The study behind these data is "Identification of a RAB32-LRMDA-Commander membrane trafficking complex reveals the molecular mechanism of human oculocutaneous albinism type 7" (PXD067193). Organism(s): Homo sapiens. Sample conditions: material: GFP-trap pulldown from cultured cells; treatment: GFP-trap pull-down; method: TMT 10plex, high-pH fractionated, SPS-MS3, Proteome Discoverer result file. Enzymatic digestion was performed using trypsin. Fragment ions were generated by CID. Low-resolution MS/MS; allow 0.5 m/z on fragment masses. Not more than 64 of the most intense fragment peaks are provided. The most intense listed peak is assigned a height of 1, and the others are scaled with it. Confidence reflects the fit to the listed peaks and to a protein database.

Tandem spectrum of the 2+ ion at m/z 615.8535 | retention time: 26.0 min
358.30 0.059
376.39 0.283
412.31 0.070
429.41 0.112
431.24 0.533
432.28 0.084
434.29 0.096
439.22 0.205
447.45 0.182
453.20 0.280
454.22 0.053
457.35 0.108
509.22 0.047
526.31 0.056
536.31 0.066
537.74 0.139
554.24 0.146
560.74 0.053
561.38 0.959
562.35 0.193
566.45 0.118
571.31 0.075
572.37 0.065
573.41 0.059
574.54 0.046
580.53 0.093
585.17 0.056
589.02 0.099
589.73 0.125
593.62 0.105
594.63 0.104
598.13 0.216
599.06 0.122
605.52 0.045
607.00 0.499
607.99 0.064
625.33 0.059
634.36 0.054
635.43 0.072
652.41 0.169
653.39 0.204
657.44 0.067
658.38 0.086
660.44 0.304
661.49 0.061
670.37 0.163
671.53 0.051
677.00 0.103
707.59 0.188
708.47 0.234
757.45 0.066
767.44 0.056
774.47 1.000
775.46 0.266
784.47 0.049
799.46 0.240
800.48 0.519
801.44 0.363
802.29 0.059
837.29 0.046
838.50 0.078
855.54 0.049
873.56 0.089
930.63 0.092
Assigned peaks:
y1: 376.39
b6-H2O: 439.22
y2: 447.45
b6: 457.35
b7-NH3: 554.24
y3: 561.38
y3 isotope: 562.35
y10 2+: 566.45
b7: 571.31
p-H2O 2+: 607.00
b8-H2O: 652.41
b8-NH3: 653.39
y4: 660.44
y4 isotope: 661.49
b8: 670.37
b8 isotope: 671.53
y5-NH3: 757.45
b9-NH3: 767.44
y5: 774.47
y5 isotope: 775.46
b9: 784.47
b10-NH3: 838.50
y6: 873.56
y7: 930.63
Candidate: VGGSGVNVNAK(tmt)
ID confidence: firm, 99%
Formula: C49[13C]4H92N15[15N]O17
Calculated monoisotopic mass: 1229.6931 Da
Precursor error: -0.5 ppm
Matched intensity: 52%
Backbone bonds with an ion: 8 of 10
Species: Homo sapiens
Precursor neutral mass: 1229.692 Da
Residues the ladder does not order: G2-S4